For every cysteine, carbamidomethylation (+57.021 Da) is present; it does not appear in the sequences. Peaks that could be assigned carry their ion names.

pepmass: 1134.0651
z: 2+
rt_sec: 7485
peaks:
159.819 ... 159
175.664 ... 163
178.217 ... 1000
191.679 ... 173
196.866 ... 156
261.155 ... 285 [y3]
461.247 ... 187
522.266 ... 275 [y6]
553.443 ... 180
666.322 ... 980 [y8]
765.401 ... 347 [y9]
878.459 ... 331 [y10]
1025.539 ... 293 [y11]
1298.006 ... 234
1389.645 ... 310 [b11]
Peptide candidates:
- ELICHNQFSLFLVGSGGFGGK (good, 90%)
Modifications: only the fixed ones; Formula: C103H155N27O29S; Calculated monoisotopic mass: 2266.1205 Da; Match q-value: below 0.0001; Species: Homo sapiens; Precursor neutral mass: 2266.116 Da; Order not shown by the fragments: E1-L10, G14-S15, G16-F18, G19-K21

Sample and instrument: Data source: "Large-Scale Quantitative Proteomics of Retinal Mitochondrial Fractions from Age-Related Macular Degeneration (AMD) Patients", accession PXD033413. Sample organism: Homo sapiens. Sample details: material: retinal pigment epithelium, organelle-enriched fraction; clinical group: no AMD (Minnesota Grading System stage 1). Digest: trypsin. The instrument in this experiment was Orbitrap Fusion Lumos.